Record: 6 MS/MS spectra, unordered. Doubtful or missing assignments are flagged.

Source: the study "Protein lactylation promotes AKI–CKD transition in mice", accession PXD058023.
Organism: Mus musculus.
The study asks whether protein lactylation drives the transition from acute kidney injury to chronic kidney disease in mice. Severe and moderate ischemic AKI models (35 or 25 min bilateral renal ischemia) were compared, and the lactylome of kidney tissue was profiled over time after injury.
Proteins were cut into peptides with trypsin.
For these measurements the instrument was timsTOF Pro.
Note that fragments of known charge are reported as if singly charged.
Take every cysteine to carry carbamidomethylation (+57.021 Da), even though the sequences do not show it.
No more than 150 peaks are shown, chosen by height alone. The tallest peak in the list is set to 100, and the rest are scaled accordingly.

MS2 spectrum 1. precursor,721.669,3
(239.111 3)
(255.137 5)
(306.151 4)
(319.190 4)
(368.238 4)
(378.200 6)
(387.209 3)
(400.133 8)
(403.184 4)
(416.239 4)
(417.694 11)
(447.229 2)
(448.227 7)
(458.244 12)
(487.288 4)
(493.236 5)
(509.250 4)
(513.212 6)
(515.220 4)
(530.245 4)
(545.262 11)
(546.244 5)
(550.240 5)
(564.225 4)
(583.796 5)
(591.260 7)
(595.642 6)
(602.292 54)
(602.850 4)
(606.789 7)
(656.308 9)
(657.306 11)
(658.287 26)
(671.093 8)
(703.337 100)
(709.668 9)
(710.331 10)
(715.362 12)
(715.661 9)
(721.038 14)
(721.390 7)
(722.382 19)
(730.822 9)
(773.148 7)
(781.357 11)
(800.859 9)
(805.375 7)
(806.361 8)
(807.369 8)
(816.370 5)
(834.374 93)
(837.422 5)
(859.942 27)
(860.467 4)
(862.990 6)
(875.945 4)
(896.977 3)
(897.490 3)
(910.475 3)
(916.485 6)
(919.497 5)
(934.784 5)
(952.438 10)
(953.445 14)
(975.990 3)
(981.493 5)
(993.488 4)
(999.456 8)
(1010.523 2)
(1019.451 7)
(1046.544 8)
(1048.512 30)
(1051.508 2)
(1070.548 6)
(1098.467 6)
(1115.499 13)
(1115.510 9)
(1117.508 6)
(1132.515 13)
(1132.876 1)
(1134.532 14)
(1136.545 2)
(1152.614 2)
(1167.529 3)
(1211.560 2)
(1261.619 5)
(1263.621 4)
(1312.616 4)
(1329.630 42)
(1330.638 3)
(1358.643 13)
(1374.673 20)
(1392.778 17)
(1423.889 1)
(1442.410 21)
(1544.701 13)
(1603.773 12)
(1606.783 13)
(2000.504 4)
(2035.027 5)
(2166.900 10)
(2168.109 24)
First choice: QQCLQFFYK[hydroxyisobutyryl]MTGSPADR 90%
Matched intensity: 49%
Bond coverage: 10 of 16
Source protein: Meprin A subunit alpha (Mep1a, P28825)
Taxon: Mus musculus
Assignments:
* 458.244 = y4
* 545.262 = y5
* 602.292 = y6
* 703.337 = y7
* 834.374 = y8
* 417.694 = y8^2+
* 1048.512 = y9
* 1211.560 = y10
* 1358.643 = y11
* 530.245 = b4
* 658.287 = b5
* 805.375 = b6
* 952.438 = b7
* 1115.499 = b8
* 1329.630 = b9
* 781.357 = b11^2+
* 816.370 = y8-H2O
* 239.111 = b2-H2O
* 400.133 = b3-NH3
* 513.212 = b4-NH3
* 1098.467 = b8-NH3
* 1312.616 = b9-NH3
* 656.308 = b9-H2O^2+
* 1544.701 = b11-NH3
* 800.859 = b12-H2O^2+
* 715.661 = precursor-H2O^3+
* 378.200 = int YK[hydroxyisobutyryl]
* 447.229 = int K[hydroxyisobutyryl]MT
* 1330.638 = b9 isotope

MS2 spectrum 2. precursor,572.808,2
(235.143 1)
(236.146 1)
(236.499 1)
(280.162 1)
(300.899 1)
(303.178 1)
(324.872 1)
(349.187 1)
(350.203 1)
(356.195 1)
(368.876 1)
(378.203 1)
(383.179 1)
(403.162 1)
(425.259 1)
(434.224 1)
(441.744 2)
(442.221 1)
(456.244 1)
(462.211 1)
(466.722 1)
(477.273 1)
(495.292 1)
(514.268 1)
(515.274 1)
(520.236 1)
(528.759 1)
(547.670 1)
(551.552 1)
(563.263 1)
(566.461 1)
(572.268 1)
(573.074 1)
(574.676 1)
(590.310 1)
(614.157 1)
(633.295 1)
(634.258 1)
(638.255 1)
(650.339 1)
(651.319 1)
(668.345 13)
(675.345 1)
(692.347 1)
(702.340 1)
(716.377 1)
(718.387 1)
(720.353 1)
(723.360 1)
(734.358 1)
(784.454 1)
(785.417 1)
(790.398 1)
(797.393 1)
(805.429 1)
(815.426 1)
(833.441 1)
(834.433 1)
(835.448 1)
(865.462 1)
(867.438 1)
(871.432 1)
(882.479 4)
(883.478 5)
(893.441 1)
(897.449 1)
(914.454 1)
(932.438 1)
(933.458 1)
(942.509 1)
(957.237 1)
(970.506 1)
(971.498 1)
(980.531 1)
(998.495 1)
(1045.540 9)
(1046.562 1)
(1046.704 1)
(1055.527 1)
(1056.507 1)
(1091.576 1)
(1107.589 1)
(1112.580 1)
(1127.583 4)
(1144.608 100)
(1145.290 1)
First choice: VYK[hydroxyisobutyryl]NELHR 40%
Assignments:
* 425.259 = y3
* 668.345 = y5
* 882.479 = y6
* 441.744 = y6^2+
* 1045.540 = y7
* 477.273 = b3
* 720.353 = b5
* 833.441 = b6
* 970.506 = b7
* 650.339 = y5-H2O
* 651.319 = y5-NH3
* 865.462 = y6-NH3
* 514.268 = y7-H2O^2+
* 702.340 = b5-H2O
* 815.426 = b6-H2O
* 235.143 = a2
* 942.509 = a7
* 1144.608 = precursor

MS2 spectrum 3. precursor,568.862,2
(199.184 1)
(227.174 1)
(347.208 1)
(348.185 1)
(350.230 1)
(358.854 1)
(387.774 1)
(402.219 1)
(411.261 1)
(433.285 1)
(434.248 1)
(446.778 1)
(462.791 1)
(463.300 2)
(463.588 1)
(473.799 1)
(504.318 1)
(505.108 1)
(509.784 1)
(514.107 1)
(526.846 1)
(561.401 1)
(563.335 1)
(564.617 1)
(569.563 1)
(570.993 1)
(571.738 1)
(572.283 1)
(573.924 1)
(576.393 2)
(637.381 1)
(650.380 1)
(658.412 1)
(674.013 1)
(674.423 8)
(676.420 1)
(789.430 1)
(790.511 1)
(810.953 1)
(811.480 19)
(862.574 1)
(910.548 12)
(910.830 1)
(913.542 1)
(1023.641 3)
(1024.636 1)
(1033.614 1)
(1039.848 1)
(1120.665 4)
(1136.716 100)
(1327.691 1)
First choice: LLVHLK[hydroxyisobutyryl]ATR 90%
Matched intensity: 88%
Bond coverage: 6 of 8
Source protein: Splicing factor 3B subunit 2 (Sf3b2, Q3UJB0)
Taxon: Mus musculus
Assignments:
* 347.208 = y3
* 674.423 = y5
* 811.480 = y6
* 910.548 = y7
* 1023.641 = y8
* 227.174 = b2
* 463.300 = b4
* 576.393 = b5
* 790.511 = b6
* 446.778 = y7-H2O^2+
* 199.184 = a2
* 1136.716 = precursor
* 1024.636 = y8 isotope

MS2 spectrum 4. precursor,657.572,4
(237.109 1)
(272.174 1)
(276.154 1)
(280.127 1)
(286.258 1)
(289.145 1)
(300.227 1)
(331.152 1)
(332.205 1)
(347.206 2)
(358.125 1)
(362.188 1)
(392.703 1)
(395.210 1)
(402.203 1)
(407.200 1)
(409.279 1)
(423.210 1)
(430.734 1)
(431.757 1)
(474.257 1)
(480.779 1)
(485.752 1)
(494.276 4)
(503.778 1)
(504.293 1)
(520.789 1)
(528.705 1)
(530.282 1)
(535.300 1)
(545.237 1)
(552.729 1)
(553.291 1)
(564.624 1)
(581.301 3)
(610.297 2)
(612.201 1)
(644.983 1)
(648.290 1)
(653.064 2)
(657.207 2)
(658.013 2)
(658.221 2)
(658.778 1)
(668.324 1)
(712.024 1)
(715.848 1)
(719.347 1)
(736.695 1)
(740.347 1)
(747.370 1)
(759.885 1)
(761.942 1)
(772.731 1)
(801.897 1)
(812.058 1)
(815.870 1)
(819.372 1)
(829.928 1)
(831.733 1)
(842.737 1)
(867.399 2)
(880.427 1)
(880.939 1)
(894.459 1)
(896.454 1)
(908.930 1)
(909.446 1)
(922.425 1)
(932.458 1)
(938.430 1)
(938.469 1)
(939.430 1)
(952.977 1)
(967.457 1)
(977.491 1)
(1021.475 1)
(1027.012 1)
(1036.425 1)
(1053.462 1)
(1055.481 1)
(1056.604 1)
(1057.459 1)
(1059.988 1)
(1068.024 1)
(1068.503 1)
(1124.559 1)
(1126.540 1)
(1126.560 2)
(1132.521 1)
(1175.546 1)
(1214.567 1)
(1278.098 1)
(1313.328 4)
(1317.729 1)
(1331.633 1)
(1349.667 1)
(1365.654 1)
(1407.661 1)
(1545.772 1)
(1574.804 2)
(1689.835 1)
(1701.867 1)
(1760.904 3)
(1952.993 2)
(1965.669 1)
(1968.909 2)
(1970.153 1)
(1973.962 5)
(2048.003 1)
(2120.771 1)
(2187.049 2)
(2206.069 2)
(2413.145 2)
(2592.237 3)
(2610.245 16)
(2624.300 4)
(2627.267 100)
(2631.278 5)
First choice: ERHPGSFDVVHVK[hydroxyisobutyryl]DAN[Deamidated]GNSFATR 35%; else ERHPGSFDVVHVK[hydroxyisobutyryl]DANGN[Deamidated]SFATR 5%
Assignments for the first candidate:
* 347.206 = y3
* 494.276 = y4
* 581.301 = y5
* 867.399 = y8
* 938.430 = y9
* 1053.462 = y10
* 801.897 = y14^2+
* 1701.867 = y15
* 423.210 = b3
* 289.145 = b5^2+
* 1124.559 = b10
* 1574.804 = b13
* 1689.835 = b14
* 1760.904 = b15
* 938.469 = b16^2+
* 644.983 = b17^3+
* 1036.425 = y10-NH3
* 2187.049 = y20-H2O
* 1132.521 = b20-NH3^2+
* 395.210 = a3
* 653.064 = precursor-H2O^4+
* 2627.267 = precursor

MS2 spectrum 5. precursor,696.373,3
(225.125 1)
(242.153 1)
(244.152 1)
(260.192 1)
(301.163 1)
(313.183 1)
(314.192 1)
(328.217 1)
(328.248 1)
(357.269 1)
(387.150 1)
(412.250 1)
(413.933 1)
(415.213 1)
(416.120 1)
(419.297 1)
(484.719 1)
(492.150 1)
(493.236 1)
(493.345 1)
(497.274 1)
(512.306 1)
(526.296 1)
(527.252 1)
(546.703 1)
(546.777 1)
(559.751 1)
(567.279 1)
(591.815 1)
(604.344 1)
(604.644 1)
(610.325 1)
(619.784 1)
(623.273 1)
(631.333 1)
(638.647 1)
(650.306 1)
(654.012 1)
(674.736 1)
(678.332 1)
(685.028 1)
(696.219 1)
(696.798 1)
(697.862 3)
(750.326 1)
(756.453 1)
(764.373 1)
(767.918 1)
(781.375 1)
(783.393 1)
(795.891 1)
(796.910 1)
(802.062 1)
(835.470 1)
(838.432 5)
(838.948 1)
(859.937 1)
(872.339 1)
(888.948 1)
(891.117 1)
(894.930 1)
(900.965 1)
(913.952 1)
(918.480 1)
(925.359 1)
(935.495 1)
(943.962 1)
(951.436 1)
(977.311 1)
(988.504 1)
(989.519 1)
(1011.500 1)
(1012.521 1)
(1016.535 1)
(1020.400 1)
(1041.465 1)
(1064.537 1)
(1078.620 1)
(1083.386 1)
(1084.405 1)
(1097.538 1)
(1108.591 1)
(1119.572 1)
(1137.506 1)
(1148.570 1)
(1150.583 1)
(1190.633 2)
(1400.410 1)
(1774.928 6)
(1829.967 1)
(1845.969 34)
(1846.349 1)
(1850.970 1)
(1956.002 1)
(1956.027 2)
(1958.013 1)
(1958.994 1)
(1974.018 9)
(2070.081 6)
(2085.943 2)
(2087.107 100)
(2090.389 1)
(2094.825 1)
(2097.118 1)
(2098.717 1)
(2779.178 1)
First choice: LQAVK[hydroxyisobutyryl]AEIHDLQEEHIK 40%
Assignments:
* 260.192 = y2
* 526.296 = y4
* 783.393 = y6
* 1011.500 = y8
* 1148.570 = y9
* 631.333 = y10^2+
* 838.432 = y13^2+
* 1774.928 = y14
* 1845.969 = y15
* 1974.018 = y16
* 242.153 = b2
* 313.183 = b3
* 412.250 = b4
* 1956.027 = y16-H2O
* 225.125 = b2-NH3
* 2087.107 = precursor
* 387.150 = int QEE

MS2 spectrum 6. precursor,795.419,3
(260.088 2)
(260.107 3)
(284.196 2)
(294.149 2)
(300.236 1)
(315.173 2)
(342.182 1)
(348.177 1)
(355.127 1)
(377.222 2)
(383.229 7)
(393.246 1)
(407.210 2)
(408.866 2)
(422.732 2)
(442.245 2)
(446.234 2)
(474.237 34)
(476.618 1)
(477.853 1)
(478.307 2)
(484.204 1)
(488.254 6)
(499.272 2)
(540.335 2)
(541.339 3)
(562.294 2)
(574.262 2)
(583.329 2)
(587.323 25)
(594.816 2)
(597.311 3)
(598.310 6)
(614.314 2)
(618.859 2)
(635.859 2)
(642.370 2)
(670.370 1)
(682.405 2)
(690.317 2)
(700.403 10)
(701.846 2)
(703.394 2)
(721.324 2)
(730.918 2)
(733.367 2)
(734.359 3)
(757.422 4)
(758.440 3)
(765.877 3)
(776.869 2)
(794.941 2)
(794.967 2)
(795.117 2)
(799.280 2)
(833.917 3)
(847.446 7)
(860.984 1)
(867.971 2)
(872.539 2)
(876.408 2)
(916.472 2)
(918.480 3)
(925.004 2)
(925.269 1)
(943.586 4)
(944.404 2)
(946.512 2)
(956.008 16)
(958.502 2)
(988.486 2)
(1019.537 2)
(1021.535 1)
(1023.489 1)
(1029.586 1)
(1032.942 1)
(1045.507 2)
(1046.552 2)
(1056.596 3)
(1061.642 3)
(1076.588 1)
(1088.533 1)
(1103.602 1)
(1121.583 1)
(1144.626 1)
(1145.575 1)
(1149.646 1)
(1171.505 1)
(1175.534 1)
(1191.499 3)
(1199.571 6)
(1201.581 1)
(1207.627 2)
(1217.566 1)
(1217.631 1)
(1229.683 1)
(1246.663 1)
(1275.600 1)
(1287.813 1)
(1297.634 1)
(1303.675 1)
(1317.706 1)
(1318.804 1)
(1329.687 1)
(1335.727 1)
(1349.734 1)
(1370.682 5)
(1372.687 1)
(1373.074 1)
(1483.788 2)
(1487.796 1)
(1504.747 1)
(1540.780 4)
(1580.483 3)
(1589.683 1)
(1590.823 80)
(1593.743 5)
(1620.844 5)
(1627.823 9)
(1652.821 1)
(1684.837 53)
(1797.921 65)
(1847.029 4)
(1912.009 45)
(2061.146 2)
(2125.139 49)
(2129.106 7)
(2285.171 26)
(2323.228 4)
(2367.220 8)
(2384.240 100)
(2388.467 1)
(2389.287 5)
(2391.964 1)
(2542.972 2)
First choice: VCK[hydroxyisobutyryl]ILGSGIYSSSVLHGM[Oxidation]VFK 90%
Matched intensity: 59%
Bond coverage: 15 of 20
Source protein: T-complex protein 1 subunit theta (Cct8, P42932)
Taxon: Mus musculus
Assignments:
* 393.246 = y3
* 597.311 = y5
* 734.359 = y6
* 847.446 = y7
* 946.512 = y8
* 1207.627 = y11
* 1370.682 = y12
* 1483.788 = y13
* 1540.780 = y14
* 1627.823 = y15
* 1684.837 = y16
* 1797.921 = y17
* 956.008 = y18^2+
* 2125.139 = y19
* 2285.171 = y20
* 260.107 = b2
* 474.237 = b3
* 587.323 = b4
* 700.403 = b5
* 757.422 = b6
* 422.732 = b7^2+
* 670.370 = y6-CH4SO
* 733.367 = y13-H2O^2+
* 1620.844 = y16-CH4SO
* 833.917 = y16-H2O^2+
* 2061.146 = y19-CH4SO
* 682.405 = b5-H2O
* 442.245 = b8-H2O^2+
* 499.272 = b9-NH3^2+
* 1246.663 = b11-H2O
* 446.234 = a3
* 2384.240 = precursor
* 284.196 = int ILG
* 488.254 = int CK[hydroxyisobutyryl]I